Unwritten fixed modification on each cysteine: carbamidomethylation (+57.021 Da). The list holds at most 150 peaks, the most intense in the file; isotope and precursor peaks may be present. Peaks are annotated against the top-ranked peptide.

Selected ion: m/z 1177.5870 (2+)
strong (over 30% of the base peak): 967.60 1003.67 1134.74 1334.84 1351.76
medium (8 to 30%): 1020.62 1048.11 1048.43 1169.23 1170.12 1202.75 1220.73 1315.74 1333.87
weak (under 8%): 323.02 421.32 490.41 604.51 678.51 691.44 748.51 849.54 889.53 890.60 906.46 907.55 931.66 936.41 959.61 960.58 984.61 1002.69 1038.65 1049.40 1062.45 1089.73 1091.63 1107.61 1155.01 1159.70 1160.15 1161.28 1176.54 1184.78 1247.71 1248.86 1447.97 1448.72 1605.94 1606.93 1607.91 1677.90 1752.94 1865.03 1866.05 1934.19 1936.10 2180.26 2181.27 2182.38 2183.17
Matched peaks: 604.51 y5 | 691.44 y6 +S | 748.51 y7 +G | 849.54 y8 +T | 1003.67 y10 +PG | 1134.74 y11 +M | 1334.84 y13 +SL | 967.60 y19^2+ | 421.32 b3 +FLC | 1020.62 b9 | 1107.61 b10 +S | 1220.73 b11 +L | 1351.76 b12 +M | 1606.93 b15 +PGT | 1865.03 b18 +GSN | 1002.69 b9-18 | 1202.75 b11-18 | 1333.87 b12-18 | 1607.91 b15 13C | 1866.05 b18 13C
Interpretation: FLCPCAGTISLMPGTGSNPAFR
Match confidence: very high, 99%
Calculated monoisotopic mass: 2353.1017 Da
Precursor mass error: +24.5 ppm
Intensity explained: 78%
Precursor neutral mass: 2353.159 Da
Order not fixed by the main ion series: F1-C3, P4-I9, P13-G14, P19-R22

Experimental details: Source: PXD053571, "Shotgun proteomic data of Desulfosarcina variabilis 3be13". Source organism: Desulfosarcina variabilis str. Montpellier. Recorded for this sample: strain: 3be13; material: cell pellet. The digesting enzyme was trypsin. The spectra were recorded on Bruker Daltonics amaZon series. The fragment scans are low resolution (about ±0.5 m/z).